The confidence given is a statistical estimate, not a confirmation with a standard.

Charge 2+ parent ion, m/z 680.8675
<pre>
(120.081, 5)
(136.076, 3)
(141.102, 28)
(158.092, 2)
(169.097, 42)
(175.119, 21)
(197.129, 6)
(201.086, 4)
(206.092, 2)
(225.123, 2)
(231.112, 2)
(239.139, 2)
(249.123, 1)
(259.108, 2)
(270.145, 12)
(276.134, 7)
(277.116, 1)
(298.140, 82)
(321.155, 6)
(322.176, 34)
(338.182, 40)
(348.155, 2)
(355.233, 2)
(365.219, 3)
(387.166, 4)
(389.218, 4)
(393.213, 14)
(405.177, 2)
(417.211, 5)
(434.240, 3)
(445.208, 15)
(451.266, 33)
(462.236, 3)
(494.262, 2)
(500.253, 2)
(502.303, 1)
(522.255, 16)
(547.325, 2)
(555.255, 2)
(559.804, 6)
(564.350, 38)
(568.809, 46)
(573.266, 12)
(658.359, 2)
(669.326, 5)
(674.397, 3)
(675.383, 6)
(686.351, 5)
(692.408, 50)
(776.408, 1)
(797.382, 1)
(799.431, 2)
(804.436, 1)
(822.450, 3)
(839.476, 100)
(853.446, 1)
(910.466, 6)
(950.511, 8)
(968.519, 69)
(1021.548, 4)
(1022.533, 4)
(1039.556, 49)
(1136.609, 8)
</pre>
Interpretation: (pyro)-QLPAEFQLLYR (0.99)
Chemical formula: C65H97N15O17
Calculated mass: 1359.7187 Da
Mass error: +1.3 ppm
Matched intensity: 95%
Cleavages seen: 9 of 10
Protein's organism: Homo sapiens
Observed mass: 1359.720 Da
What each peak is:
<pre>
(120.081, 5) = immonium F
(136.076, 3) = immonium Y
(141.102, 28) = int(PA-CO)
(158.092, 2) = y1-NH3
(169.097, 42) = int(PA)
(175.119, 21) = y1
(197.129, 6) = a2
(201.086, 4) = int(AE)
(206.092, 2) = unknown
(225.123, 2) = b2
(231.112, 2) = unknown
(239.139, 2) = unknown
(249.123, 1) = int(EF-CO)
(259.108, 2) = int(EF-H2O)
(270.145, 12) = unknown
(276.134, 7) = int(FQ)
(277.116, 1) = int(EF)
(298.140, 82) = int(PAE)
(321.155, 6) = y2-NH3
(322.176, 34) = b3
(338.182, 40) = y2
(348.155, 2) = int(AEF)
(355.233, 2) = int(QLL)
(365.219, 3) = a4
(387.166, 4) = int(EFQ-H2O)
(389.218, 4) = int(FQL)
(393.213, 14) = b4
(405.177, 2) = int(EFQ)
(417.211, 5) = unknown
(434.240, 3) = y3-NH3
(445.208, 15) = int(PAEF)
(451.266, 33) = y3
(462.236, 3) = unknown
(494.262, 2) = a5
(500.253, 2) = unknown
(502.303, 1) = int(FQLL)
(522.255, 16) = b5
(547.325, 2) = y4-NH3
(555.255, 2) = unknown
(559.804, 6) = y9-H2O(2+)
(564.350, 38) = y4
(568.809, 46) = y9(2+)
(573.266, 12) = int(PAEFQ)
(658.359, 2) = unknown
(669.326, 5) = b6
(674.397, 3) = unknown
(675.383, 6) = y5-NH3
(686.351, 5) = int(PAEFQL)
(692.408, 50) = y5
(776.408, 1) = unknown
(797.382, 1) = b7
(799.431, 2) = unknown
(804.436, 1) = unknown
(822.450, 3) = y6-NH3
(839.476, 100) = y6
(853.446, 1) = unknown
(910.466, 6) = b8
(950.511, 8) = y7-H2O
(968.519, 69) = y7
(1021.548, 4) = y8-H2O
(1022.533, 4) = y8-NH3
(1039.556, 49) = y8
(1136.609, 8) = y9
</pre>

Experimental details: The biological source of the sample is Homo sapiens. Acquired with HCD fragmentation.